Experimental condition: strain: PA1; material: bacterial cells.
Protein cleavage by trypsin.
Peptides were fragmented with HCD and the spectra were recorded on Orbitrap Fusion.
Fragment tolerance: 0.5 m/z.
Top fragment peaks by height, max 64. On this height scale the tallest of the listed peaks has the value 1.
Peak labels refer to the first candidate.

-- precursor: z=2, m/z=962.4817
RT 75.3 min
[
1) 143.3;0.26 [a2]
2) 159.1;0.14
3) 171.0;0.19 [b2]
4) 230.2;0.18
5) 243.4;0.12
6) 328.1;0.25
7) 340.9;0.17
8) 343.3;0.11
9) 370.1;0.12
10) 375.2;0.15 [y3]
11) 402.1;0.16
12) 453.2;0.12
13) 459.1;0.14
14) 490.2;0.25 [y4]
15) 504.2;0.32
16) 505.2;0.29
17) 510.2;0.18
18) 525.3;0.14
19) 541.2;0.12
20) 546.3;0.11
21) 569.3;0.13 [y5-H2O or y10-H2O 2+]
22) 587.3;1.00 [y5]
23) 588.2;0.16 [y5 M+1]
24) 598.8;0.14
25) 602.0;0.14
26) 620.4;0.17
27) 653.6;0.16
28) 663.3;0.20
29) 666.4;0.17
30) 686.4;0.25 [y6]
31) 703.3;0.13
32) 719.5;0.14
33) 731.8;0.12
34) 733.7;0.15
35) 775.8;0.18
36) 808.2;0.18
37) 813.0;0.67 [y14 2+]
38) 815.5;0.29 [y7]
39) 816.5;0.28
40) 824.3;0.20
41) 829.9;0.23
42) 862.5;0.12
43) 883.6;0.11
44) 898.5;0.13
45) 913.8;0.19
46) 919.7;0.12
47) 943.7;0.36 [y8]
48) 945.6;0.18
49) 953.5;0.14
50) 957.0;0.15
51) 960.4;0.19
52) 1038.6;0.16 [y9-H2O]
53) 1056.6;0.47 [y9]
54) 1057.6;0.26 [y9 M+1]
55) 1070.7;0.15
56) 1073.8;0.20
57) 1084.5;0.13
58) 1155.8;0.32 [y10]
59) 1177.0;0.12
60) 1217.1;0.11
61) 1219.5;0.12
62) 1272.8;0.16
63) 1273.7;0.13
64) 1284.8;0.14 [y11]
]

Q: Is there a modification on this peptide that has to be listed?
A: No, nothing to report.

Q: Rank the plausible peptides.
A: GIEPDQEVLQEVPDDLK
Confidence: secure, 99%

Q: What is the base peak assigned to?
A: Assignment for m/z 587.3: y5, i.e. the last 5 residues (PDDLK), charge 1+.

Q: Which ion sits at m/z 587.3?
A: m/z 587.3: y5, the last 5 residues (PDDLK), charge 1+.